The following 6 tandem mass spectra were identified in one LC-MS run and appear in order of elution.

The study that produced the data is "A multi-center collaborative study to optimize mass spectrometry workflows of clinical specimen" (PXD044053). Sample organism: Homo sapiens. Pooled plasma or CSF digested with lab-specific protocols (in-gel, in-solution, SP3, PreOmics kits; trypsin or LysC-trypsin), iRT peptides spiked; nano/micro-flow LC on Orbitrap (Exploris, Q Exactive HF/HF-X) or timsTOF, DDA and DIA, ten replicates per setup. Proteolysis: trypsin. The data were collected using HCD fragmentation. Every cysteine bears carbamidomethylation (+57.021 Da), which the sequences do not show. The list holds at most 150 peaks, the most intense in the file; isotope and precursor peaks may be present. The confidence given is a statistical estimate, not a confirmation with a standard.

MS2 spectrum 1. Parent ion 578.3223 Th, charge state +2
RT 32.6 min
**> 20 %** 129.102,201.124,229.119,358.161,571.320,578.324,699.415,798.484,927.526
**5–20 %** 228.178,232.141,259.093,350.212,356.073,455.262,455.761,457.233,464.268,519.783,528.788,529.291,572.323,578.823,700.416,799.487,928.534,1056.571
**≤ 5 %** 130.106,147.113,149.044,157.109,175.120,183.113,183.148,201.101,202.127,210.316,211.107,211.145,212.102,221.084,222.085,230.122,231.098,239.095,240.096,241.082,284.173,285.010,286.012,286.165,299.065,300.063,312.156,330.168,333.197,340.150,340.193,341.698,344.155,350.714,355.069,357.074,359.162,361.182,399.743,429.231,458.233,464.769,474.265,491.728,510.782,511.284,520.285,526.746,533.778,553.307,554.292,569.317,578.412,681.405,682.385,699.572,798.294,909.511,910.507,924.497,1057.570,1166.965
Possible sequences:
* VEEVKPLEGR: 0.99
Source protein: Neural cell adhesion molecule L1-like protein (CHL1, O00533)
Order not fixed by the main ion series: none
Peak annotations: y1-18 = 157.109 | y1 = 175.120 | internal PL-28 = 183.148 | a2 = 201.124 | a2 M+1 = 202.127 | b2-18 = 211.107 | internal PL = 211.145 | b2 = 229.119 | b2 M+1 = 230.122 | internal EE-28 = 231.098 | y2 = 232.141 | internal EE-18 = 241.082 | internal EE = 259.093 | y5(2+) = 286.165 | a3 = 330.168 | b3-18 = 340.150 | b6(2+) = 341.698 | y3-17 = 344.155 | y6(2+) = 350.212 | y6(2+) M+1 = 350.714 | b3 = 358.161 | b3 M+1 = 359.162 | y3 = 361.182 | y7(2+) = 399.743 | a4 = 429.231 | y8-18(2+) = 455.262 | y8-18(2+) M+1 = 455.761 | b4 = 457.233 | b4 M+1 = 458.233 | y8(2+) = 464.268 | y8(2+) M+1 = 464.769 | y4 = 474.265 | y9-18(2+) = 519.783 | y9-18(2+) M+1 = 520.285 | y9(2+) = 528.788 | y9(2+) M+1 = 529.291 | y5-18 = 553.307 | y5-17 = 554.292 | p-18(2+) = 569.317 | y5 = 571.320 | y5 M+1 = 572.323 | p(2+) = 578.324 | p(2+) M+1 = 578.823 | y6-18 = 681.405 | b6 = 682.385 | y6 = 699.415 | y6 M+1 = 700.416 | y7 = 798.484 | y7 M+1 = 799.487 | y8-18 = 909.511 | y8-18 M+1 = 910.507 | b8 = 924.497 | y8 = 927.526 | y8 M+1 = 928.534 | y9 = 1056.571 | y9 M+1 = 1057.570

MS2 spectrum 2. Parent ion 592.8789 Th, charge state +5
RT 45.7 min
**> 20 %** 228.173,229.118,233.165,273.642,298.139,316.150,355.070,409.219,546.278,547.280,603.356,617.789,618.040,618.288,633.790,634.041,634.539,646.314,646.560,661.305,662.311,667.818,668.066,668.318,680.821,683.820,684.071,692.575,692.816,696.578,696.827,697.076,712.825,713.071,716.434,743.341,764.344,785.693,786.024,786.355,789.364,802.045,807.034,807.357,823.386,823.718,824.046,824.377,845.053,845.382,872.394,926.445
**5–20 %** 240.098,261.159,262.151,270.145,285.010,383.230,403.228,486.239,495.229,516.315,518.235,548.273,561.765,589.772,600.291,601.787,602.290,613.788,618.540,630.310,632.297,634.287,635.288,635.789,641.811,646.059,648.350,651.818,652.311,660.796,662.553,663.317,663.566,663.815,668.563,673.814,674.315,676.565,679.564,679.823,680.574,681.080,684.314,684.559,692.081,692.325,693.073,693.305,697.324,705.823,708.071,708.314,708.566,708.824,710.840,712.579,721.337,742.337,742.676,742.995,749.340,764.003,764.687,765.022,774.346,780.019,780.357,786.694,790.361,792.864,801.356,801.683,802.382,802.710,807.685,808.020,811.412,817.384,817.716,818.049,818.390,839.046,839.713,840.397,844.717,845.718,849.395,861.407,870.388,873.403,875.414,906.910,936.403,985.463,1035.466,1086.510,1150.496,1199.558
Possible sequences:
* IDSLLENDRQQTHM(+15.99)LDVM(+15.99)QDHFSR: 0.99
Source protein: Clusterin (CLU, P10909)
Order not fixed by the main ion series: I1-D2, L5-E6, N7-T12, H13-M14, S23-R24
Peak annotations: b2 = 229.118 | y2 = 262.151 | y4(2+) = 273.642 | b3-18 = 298.139 | b3 = 316.150 | y3 = 409.219 | y8-64(2+) = 486.239 | internal QQTH = 495.229 | y8(2+) = 518.235 | y4 = 546.278 | y4 M+1 = 547.280 | y10-64(2+) = 600.291 | y10(2+) = 632.297 | y5 = 661.305 | y5 M+1 = 662.311 | y5 M+2 = 663.317 | y12-64(2+) = 742.337 | y18(3+) = 764.003 | y12(2+) = 774.346 | y6 = 789.364 | y6 M+1 = 790.361 | b14-18(2+) = 840.397 | y20(3+) = 844.717 | y20(3+) M+1 = 845.053 | y20(3+) M+2 = 845.382 | y20(3+) M+3 = 845.718 | b14(2+) = 849.395 | y7 = 936.403 | y8 = 1035.466 | b18(2+) = 1086.510 | y9 = 1150.496

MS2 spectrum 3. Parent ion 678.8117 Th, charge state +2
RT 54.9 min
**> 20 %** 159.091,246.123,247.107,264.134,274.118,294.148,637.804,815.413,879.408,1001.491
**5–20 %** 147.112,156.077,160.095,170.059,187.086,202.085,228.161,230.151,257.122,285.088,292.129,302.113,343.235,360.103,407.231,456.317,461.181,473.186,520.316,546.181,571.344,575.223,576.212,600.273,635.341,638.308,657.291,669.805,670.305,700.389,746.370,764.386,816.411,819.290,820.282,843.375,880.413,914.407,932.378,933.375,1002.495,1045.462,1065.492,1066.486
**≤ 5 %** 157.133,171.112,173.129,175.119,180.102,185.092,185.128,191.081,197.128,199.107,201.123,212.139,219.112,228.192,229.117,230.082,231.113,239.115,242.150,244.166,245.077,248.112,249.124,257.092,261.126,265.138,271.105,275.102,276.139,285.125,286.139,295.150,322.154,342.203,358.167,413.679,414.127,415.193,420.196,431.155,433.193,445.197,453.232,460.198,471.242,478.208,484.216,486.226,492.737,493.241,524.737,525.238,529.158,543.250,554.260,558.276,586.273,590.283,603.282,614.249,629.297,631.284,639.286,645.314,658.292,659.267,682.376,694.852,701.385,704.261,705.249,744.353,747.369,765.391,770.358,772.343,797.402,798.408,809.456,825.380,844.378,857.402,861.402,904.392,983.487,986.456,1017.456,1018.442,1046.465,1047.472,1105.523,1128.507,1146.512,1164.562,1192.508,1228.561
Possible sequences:
* QYWDEDLLM(+15.99)K: 0.99
Source protein: Secretogranin-2 (SCG2, P13521)
Order not fixed by the main ion series: none
Peak annotations: y1 = 147.112 | immonium W = 159.091 | immonium W M+1 = 160.095 | internal DL-28 = 201.123 | internal DL = 229.117 | y2-64 = 230.151 | internal DE = 245.077 | internal LM(+15.99) = 261.126 | a2 = 264.134 | a2 M+1 = 265.138 | b2-18 = 274.118 | b2-17 = 275.102 | y2-18 = 276.139 | b2 = 292.129 | y2 = 294.148 | y2 M+1 = 295.150 | internal WD = 302.113 | internal DLL = 342.203 | y3-64 = 343.235 | internal DED = 360.103 | y3 = 407.231 | internal WDE = 431.155 | y4-64 = 456.317 | b3-18 = 460.198 | b3-17 = 461.181 | internal EDLL = 471.242 | internal DEDL = 473.186 | b3 = 478.208 | y4 = 520.316 | y8-17(2+) = 524.737 | y8-17(2+) M+1 = 525.238 | internal WDED = 546.181 | y5-64 = 571.344 | b4-18 = 575.223 | b4-17 = 576.212 | y5 = 635.341 | p-18(2+) = 669.805 | p-18(2+) M+1 = 670.305 | y6-64 = 700.389 | b5-18 = 704.261 | b5-17 = 705.249 | y6-18 = 746.370 | y6-18 M+1 = 747.369 | y6 = 764.386 | y6 M+1 = 765.391 | y7-64 = 815.413 | y7-64 M+1 = 816.411 | b6-18 = 819.290 | b6-17 = 820.282 | y7-18 = 861.402 | y7 = 879.408 | y7 M+1 = 880.413 | b7-18 = 932.378 | b7-18 M+1 = 933.375 | y8-64 = 1001.491 | y8-64 M+1 = 1002.495 | b8-18 = 1045.462 | b8-18 M+1 = 1046.465 | b8-18 M+2 = 1047.472 | y8 = 1065.492 | b9-64 = 1146.512 | y9-64 = 1164.562 | y9 = 1228.561

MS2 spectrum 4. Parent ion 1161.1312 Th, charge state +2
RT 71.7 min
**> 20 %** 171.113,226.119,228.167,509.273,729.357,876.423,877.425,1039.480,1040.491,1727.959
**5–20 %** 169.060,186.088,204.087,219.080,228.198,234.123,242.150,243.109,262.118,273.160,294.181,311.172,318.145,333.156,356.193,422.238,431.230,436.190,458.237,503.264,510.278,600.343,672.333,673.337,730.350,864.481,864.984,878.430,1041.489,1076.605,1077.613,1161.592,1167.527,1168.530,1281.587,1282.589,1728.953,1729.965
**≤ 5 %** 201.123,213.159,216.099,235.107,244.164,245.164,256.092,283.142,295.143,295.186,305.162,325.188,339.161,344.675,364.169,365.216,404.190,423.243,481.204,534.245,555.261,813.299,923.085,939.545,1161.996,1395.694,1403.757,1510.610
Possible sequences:
* M(+15.99)AVLYPQVIVDHPFFFLIR: 0.90
Source protein: Neuroserpin (SERPINI1, Q99574)
Order not fixed by the main ion series: M1-A2, P6-V8, I9-D11, P13-R19
Peak annotations: b2 = 219.080 | b3 = 318.145 | b4 = 431.230 | y14(2+) = 864.481 | y14(2+) M+1 = 864.984 | y7 = 939.545 | y8 = 1076.605 | y8 M+1 = 1077.613 | y11 = 1403.757 | y14 = 1727.959 | y14 M+1 = 1728.953 | y14 M+2 = 1729.965

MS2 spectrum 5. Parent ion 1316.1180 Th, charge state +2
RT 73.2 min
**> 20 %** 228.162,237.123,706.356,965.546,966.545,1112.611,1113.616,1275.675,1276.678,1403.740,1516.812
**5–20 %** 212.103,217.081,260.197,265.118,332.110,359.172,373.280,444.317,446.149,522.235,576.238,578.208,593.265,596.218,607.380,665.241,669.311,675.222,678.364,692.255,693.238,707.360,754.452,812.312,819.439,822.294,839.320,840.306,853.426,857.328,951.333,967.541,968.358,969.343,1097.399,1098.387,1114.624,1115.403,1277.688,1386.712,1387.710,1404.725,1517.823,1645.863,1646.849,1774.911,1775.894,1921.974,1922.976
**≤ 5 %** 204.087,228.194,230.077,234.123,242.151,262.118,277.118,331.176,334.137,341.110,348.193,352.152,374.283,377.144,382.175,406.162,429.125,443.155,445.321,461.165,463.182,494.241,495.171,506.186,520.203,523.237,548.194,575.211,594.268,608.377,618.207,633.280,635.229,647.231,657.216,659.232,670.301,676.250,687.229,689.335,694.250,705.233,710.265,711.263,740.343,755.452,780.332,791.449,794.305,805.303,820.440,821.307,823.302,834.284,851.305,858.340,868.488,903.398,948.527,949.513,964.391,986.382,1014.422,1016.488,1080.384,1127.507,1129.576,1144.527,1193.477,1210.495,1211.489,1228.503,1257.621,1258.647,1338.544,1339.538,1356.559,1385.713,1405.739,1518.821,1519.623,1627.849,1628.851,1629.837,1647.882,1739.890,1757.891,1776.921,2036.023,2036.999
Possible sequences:
* TYSEDNFEELQYFPNFYALLK: 0.99
Source protein: Secretogranin-3 (SCG3, Q8WXD2)
Order not fixed by the main ion series: T1-Y2, E4-D5, L20-K21
Peak annotations: internal PN = 212.103 | internal SE = 217.081 | internal DN = 230.077 | internal NF-28 = 234.123 | a2 = 237.123 | internal LQ = 242.151 | y2 = 260.197 | internal NF = 262.118 | b2 = 265.118 | internal FE = 277.118 | internal SED = 332.110 | b3-18 = 334.137 | internal YAL = 348.193 | b3 = 352.152 | internal FPN = 359.172 | y3 = 373.280 | y3 M+1 = 374.283 | internal DNF = 377.144 | internal FYA = 382.175 | internal FEE = 406.162 | y4 = 444.317 | y4 M+1 = 445.321 | internal SEDN = 446.149 | b4-18 = 463.182 | internal YSED = 495.171 | internal EDNF = 506.186 | internal NFEE = 520.203 | internal YFPN = 522.235 | internal YFPN M+1 = 523.237 | b5-18 = 578.208 | b5 = 596.218 | y5 = 607.380 | b6-18 = 692.255 | b6-17 = 693.238 | internal PNFYAL = 706.356 | internal PNFYAL M+1 = 707.360 | b6 = 710.265 | b6 M+1 = 711.263 | y6 = 754.452 | y6 M+1 = 755.452 | b7-18 = 839.320 | b7-17 = 840.306 | b7 = 857.328 | y7 = 868.488 | y8-17 = 948.527 | y8 = 965.546 | y8 M+1 = 966.545 | y8 M+2 = 967.541 | b8-18 = 968.358 | b8-17 = 969.343 | b8 = 986.382 | b9-18 = 1097.399 | b9-17 = 1098.387 | y9 = 1112.611 | y9 M+1 = 1113.616 | y9 M+2 = 1114.624 | b9 = 1115.403 | b10-18 = 1210.495 | b10-17 = 1211.489 | b10 = 1228.503 | y10-17 = 1258.647 | y10 = 1275.675 | y10 M+1 = 1276.678 | y10 M+2 = 1277.688 | b11-18 = 1338.544 | b11-17 = 1339.538 | b11 = 1356.559 | y11-17 = 1386.712 | y11-17 M+1 = 1387.710 | y11 = 1403.740 | y12 = 1516.812 | y12 M+1 = 1517.823 | y12 M+2 = 1518.821 | b12 = 1519.623 | y13-18 = 1627.849 | y13-17 = 1628.851 | y13 = 1645.863 | y14-17 = 1757.891 | y14 = 1774.911 | y15 = 1921.974 | y15 M+1 = 1922.976 | y16 = 2036.023

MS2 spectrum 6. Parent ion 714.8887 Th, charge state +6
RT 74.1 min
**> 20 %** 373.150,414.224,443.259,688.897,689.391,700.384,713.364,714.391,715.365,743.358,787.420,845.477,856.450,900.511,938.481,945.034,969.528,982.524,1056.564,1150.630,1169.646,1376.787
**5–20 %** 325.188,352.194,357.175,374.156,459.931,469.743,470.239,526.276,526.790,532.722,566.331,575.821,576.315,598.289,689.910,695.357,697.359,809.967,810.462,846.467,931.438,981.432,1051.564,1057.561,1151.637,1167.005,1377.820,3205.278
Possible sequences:
* TIHLTM(+15.99)PQLVLQGSYDLQDLLAQAELPAILHTELNLQK: 0.90
Source protein: Angiotensinogen (AGT, P01019)
Order not fixed by the main ion series: T1-H3, L4-T5, M6-Q8, L11-L21, A22-A24, E25-L26, P27-L30, T32-K38
Peak annotations: b3 = 352.194 | internal DLQ = 357.175 | b8(2+) = 469.743 | b9(2+) = 526.276 | b5 = 566.331 | b10(2+) = 575.821 | y12(2+) = 688.897 | b6-18 = 695.357 | y14(2+) = 809.967 | y14(2+) M+1 = 810.462 | y7 = 845.477 | y16-18(2+) = 900.511 | b8 = 938.481 | y17(2+) = 945.034 | y8 = 982.524 | b9 = 1051.564 | b10 = 1150.630 | b10 M+1 = 1151.637 | y12 = 1376.787